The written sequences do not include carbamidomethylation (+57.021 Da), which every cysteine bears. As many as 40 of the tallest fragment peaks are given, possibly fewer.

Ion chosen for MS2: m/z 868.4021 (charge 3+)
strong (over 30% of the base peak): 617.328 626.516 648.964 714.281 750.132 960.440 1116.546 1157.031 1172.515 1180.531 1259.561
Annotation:
617.328: y6
1172.515: y11
1259.561: y12
960.440: b10
1116.546: b12
1157.031: y23-NH3++
Best match: DSALRDGSSAGVDLSGGYYDAGDNIK
Confidence in the match: 0.60
Competing matches: -

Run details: Source species: Arabidopsis thaliana. Sample details: material: rosette leaf, StrepTactin affinity eluate. The peptides result from digestion with trypsin. Spectrometer: Q Exactive.